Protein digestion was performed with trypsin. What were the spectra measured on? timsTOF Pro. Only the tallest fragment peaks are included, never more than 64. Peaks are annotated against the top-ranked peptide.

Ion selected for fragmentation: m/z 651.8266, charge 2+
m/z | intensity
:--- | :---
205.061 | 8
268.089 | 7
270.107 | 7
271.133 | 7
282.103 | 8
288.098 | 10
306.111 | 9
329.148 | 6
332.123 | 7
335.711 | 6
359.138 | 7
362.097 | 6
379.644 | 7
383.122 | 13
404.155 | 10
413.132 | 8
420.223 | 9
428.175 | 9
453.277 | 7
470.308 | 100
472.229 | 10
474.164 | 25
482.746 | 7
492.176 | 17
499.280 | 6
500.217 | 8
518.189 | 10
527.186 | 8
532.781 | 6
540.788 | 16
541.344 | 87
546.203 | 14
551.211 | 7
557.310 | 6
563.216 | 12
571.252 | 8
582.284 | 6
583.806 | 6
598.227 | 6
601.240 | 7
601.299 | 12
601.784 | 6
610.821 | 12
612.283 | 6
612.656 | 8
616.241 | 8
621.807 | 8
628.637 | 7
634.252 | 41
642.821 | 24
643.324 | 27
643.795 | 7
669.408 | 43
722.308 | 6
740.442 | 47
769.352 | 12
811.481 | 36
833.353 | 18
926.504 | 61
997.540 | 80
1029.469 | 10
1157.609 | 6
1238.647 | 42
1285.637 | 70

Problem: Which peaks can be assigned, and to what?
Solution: 470.308 -> y_4; 541.344 -> y_5; 669.408 -> y_6; 740.442 -> y_7; 811.481 -> y_8; 926.504 -> y_9; 997.540 -> y_10; 499.280 -> y_10²⁺; 205.061 -> b_2; 306.111 -> b_3; 492.176 -> b_5; 563.216 -> b_6; 634.252 -> b_7; 833.353 -> b_9; 1029.469 -> b_11; 453.277 -> y_4-NH3; 540.788 -> y_11-H2O²⁺; 288.098 -> b_3-H2O; 359.138 -> b_4-H2O; 428.175 -> b_5-CH4SO; 474.164 -> b_5-H2O; 616.241 -> b_7-H2O; 769.352 -> b_9-CH4SO; 642.821 -> precursor-H2O²⁺; 643.324 -> precursor-NH3²⁺; 329.148 -> internal-ADAA

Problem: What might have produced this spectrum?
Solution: M(ox)GTADAAQAPVVR
Estimated confidence: firm
Close rivals: -

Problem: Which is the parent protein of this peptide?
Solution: DegP/HtrA-family serine protease (CCNA_02846, A0A0H3CA51), residues 30 to 42.